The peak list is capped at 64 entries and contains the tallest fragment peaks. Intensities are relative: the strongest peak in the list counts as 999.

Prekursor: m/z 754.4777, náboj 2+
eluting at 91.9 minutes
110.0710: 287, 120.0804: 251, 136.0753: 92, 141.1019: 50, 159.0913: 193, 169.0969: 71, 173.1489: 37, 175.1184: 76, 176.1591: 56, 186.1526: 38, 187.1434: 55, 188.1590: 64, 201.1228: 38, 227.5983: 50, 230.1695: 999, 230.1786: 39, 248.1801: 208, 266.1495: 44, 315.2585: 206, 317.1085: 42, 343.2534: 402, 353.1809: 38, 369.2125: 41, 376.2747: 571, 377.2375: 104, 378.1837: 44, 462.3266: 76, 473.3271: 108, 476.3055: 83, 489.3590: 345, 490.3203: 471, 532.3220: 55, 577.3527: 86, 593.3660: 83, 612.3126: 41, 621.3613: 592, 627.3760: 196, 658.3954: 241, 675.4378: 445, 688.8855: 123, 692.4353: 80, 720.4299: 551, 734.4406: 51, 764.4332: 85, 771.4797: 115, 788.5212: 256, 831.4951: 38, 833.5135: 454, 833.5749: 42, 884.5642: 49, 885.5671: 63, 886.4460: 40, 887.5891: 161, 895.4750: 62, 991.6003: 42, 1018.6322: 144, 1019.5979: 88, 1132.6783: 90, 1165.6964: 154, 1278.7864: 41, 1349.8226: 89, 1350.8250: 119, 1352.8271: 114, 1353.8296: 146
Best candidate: [TMT6plex]-LFMVLWLK[TMT6plex]
Match probability: 0.99
Runners-up: none close
Molecular formula: C70[13C]8H124N12[15N]2O13S | Cleavages seen: 7 of 7 | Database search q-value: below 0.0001 | Residues whose order the peaks leave open: none
Ions assigned:
110.0710: 287 = ?, 120.0804: 251 = imm. F, 136.0753: 92 = ?, 141.1019: 50 = ?, 159.0913: 193 = imm. W, 169.0969: 71 = ?, 173.1489: 37 = ?, 175.1184: 76 = ?, 176.1591: 56 = ?, 186.1526: 38 = ?, 187.1434: 55 = ?, 188.1590: 64 = ?, 201.1228: 38 = ?, 227.5983: 50 = ?, 230.1695: 999 = tag ion, 230.1786: 39 = ?, 248.1801: 208 = ?, 266.1495: 44 = ?, 315.2585: 206 = a1+, 317.1085: 42 = ?, 343.2534: 402 = b1+, 353.1809: 38 = ?, 369.2125: 41 = ?, 376.2747: 571 = y1+, 377.2375: 104 = ?, 378.1837: 44 = int FMV, 462.3266: 76 = a2+, 473.3271: 108 = ?, 476.3055: 83 = ?, 489.3590: 345 = y2+, 490.3203: 471 = b2+, 532.3220: 55 = ?, 577.3527: 86 = ?, 593.3660: 83 = a3+, 612.3126: 41 = ?, 621.3613: 592 = b3+, 627.3760: 196 = ?, 658.3954: 241 = ?, 675.4378: 445 = y3+, 688.8855: 123 = ?, 692.4353: 80 = a4+, 720.4299: 551 = b4+, 734.4406: 51 = ?, 764.4332: 85 = ?, 771.4797: 115 = ?, 788.5212: 256 = y4+, 831.4951: 38 = ?, 833.5135: 454 = b5+, 833.5749: 42 = ?, 884.5642: 49 = ?, 885.5671: 63 = ?, 886.4460: 40 = ?, 887.5891: 161 = y5+, 895.4750: 62 = ?, 991.6003: 42 = a6+, 1018.6322: 144 = y6+, 1019.5979: 88 = b6+, 1132.6783: 90 = b7+, 1165.6964: 154 = y7+, 1278.7864: 41 = ?, 1349.8226: 89 = ?, 1350.8250: 119 = ?, 1352.8271: 114 = ?, 1353.8296: 146 = ?

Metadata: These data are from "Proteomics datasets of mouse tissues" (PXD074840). Sample organism: Mus musculus. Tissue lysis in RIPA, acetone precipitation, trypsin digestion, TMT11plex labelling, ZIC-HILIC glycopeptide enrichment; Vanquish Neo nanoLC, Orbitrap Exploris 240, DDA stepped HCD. Experimental condition: strain: C57BL/6N; sex: male and female mixed in TMT set. The digesting enzyme was trypsin. Data were collected with HCD fragmentation on Orbitrap Exploris 240.